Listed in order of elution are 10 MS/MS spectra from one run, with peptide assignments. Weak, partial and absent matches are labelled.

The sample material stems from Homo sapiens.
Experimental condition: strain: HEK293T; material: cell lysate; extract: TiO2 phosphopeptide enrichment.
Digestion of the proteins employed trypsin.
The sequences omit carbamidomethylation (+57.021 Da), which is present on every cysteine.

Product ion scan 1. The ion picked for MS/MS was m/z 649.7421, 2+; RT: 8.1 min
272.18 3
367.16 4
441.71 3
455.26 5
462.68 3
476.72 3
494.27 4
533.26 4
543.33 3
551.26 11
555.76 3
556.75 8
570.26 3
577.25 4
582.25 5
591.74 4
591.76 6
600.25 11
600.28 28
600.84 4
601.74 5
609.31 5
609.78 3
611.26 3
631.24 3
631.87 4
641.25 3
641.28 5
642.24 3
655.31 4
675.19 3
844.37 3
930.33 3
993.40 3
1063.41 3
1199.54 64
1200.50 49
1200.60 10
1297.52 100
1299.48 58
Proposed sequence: not identified

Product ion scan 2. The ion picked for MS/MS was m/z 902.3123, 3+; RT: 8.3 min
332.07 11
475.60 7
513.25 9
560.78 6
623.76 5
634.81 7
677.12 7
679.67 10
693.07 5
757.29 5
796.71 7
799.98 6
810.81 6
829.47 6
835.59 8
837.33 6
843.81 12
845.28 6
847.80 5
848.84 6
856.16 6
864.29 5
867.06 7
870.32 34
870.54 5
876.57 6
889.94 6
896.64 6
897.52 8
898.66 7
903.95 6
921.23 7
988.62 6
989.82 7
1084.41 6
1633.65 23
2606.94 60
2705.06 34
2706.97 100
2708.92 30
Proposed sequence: no peptide assigned

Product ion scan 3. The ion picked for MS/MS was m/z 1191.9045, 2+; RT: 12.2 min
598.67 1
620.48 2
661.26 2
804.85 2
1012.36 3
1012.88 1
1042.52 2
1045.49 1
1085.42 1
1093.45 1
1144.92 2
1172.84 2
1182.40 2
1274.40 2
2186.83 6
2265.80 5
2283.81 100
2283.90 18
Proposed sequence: unassigned

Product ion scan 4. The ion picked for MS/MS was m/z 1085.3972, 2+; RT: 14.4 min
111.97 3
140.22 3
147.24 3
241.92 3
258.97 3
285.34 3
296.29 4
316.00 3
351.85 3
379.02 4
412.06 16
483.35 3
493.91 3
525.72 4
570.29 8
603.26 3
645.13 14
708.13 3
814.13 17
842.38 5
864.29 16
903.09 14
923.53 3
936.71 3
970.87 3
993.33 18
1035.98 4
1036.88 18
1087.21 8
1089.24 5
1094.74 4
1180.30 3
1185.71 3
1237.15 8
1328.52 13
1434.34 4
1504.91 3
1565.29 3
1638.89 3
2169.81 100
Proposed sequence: unassigned

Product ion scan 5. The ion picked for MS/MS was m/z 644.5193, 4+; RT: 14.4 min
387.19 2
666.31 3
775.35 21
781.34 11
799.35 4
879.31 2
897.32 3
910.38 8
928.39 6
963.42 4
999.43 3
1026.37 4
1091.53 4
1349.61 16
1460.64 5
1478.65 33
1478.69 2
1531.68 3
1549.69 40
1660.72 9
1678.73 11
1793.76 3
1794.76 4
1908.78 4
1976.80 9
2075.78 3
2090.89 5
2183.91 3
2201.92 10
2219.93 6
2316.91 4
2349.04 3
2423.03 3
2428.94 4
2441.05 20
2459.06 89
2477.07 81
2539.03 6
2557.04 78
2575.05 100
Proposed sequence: none found

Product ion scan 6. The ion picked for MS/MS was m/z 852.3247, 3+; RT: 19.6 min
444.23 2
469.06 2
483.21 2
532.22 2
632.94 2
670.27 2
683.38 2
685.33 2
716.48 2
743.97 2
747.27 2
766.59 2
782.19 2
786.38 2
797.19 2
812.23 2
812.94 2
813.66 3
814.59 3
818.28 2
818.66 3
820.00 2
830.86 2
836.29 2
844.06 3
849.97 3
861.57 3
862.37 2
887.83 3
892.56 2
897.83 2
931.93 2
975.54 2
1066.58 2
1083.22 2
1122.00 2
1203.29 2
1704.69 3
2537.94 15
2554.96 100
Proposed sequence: no peptide assigned

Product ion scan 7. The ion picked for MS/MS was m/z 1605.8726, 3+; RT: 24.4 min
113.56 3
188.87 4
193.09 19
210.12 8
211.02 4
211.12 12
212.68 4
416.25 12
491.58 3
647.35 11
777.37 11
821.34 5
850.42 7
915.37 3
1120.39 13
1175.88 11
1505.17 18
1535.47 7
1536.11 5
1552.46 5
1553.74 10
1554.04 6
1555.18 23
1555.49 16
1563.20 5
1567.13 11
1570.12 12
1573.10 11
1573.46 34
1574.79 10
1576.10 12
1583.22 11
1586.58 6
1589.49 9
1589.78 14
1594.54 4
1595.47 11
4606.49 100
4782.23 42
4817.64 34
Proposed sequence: no reliable match

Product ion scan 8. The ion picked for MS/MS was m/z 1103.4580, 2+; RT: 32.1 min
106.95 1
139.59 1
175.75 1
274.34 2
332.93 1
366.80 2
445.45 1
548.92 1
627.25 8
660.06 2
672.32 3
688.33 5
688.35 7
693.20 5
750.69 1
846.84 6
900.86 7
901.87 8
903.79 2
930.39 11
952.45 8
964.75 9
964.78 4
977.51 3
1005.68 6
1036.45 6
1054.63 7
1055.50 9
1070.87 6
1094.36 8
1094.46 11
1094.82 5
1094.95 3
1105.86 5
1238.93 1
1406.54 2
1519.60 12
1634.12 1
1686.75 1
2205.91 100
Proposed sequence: none found

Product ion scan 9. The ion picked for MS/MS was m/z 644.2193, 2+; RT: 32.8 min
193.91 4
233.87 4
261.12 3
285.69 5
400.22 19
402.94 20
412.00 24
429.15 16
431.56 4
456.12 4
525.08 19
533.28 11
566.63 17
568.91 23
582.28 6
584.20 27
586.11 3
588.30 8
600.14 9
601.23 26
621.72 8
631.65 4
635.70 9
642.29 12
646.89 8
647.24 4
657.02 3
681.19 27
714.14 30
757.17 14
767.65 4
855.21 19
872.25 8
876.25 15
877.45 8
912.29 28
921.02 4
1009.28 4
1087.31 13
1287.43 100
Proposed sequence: no confident match

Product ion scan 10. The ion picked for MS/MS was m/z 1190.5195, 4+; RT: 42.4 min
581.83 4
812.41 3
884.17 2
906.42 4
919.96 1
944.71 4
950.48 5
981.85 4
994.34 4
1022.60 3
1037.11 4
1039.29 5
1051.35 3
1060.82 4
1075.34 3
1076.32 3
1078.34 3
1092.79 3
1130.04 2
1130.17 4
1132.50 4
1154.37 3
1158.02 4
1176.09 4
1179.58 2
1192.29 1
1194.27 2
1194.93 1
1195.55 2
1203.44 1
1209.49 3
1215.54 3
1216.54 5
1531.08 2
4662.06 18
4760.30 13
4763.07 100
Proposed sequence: unknown